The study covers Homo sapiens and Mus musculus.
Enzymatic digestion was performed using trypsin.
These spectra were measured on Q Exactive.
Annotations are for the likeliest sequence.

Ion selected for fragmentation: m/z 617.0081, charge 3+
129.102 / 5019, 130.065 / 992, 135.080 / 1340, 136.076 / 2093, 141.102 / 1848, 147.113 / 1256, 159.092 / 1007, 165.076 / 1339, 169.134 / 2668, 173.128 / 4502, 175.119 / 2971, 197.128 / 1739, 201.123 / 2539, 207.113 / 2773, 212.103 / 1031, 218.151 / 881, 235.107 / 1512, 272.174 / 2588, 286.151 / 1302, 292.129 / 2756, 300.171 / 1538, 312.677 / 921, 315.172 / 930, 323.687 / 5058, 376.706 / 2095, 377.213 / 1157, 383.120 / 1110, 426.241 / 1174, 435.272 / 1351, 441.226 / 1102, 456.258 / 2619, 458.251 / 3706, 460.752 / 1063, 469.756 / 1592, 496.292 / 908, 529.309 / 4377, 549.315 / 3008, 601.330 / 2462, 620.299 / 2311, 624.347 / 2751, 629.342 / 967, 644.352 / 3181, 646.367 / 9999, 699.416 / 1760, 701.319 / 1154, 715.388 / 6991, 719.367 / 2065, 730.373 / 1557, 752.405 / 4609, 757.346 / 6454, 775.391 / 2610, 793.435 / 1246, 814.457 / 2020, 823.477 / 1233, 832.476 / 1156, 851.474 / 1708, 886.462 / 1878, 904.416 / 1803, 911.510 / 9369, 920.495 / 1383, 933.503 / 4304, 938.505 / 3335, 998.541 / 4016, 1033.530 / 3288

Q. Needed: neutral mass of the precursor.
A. 1848.002 Da; that is (m/z − 1.00728) times 3.

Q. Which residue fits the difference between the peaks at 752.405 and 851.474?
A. The spacing of 99.069 matches valine (V), whose residue mass is 99.068.

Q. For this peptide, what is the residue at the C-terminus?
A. It is arginine (R).

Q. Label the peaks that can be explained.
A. 175.119 -> y1+ +R, 458.251 -> y3+ +PW, 644.352 -> y5+ +SV, 715.388 -> y6+ +A, 814.457 -> y7+ +V, 911.510 -> y8+ +P, 456.258 -> y8++, 998.541 -> y9+ +S, 549.315 -> y10++ +V, 286.151 -> b2+ +ER, 496.292 -> b4+ +PL, 624.347 -> b5+ +Q, 312.677 -> b5++, 752.405 -> b6+ +Q, 376.706 -> b6++, 851.474 -> b7+ +V, 426.241 -> b7++, 938.505 -> b8+ +S, 469.756 -> b8++, 441.226 -> y3-NH3+, 920.495 -> b8-H2O+, 460.752 -> b8-H2O++, 823.477 -> a7+, 159.092 -> W immonium

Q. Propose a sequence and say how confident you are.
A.
* ERPLQQVSPVASVPWR (almost certain)

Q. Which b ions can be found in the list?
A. b2, b4, b5, b6, b7 and b8.

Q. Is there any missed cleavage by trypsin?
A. Count: 0.

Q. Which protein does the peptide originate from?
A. Uncharacterized protein KIAA1671 (KIAA1671, Q9BY89, Homo sapiens), residues 1481 to 1496.

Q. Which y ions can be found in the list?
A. y1, y3, y5, y6, y7, y8, y9 and y10.